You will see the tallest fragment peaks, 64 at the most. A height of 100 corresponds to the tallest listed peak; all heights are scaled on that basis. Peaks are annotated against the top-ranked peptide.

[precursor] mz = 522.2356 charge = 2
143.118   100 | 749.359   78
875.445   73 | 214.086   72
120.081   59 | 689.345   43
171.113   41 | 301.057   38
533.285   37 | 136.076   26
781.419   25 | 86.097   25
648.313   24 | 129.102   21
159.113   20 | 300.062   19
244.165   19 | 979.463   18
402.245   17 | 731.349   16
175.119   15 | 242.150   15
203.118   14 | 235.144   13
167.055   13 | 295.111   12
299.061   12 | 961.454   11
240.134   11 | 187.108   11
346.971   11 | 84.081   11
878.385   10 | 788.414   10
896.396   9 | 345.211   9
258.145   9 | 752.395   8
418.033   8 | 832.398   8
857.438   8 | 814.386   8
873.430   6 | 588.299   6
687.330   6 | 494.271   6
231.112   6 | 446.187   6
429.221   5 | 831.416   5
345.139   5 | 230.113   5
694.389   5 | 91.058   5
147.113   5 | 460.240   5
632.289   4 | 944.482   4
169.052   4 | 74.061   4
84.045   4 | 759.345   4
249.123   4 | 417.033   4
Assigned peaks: y1 +R = 175.119; y4 +GGL = 402.245; y5 +M = 533.285; y6 +D = 648.313; y7 +T = 749.359; y8 +M[Oxidation] = 896.396; b2 +FM[Oxidation] = 295.111; y7-H2O = 731.349; y8-CH4SO = 832.398; y8-H2O = 878.385; b2-CH4SO = 231.112; immonium T = 74.061; immonium L/I = 86.097; immonium F = 120.081
Possible sequences: {"FM[Oxidation]TDMGGLR": "99%"}
Modifications: oxidation on M2 | Formula: C43H70N12O14S2 | Calculated monoisotopic mass: 1042.4576 Da | Intensity explained: 29% | Backbone bonds with an ion: 6 of 8 | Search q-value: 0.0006 | Protein match: NADH-quinone oxidoreductase subunit L (nuoL, A0A060HJE3) | Position in protein: 404-412 | Neutral mass: 1042.457 Da | Residues the ladder does not order: G6-L8

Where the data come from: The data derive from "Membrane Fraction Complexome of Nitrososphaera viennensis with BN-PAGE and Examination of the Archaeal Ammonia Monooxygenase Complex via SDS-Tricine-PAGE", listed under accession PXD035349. Sample from Nitrososphaera viennensis EN76. Sample conditions: strain: EN76; material: membrane fraction; medium: freshwater medium with ammonium chloride and pyruvate; setting: continuous bioreactor culture; extract: n-dodecyl-beta-D-maltoside solubilised membrane proteins, gel bands. Digestion protease: trypsin. Instrument | Q Exactive HF. These are deconvoluted peaks, so an ion of higher charge, the precursor included, can appear at its 1+ m/z.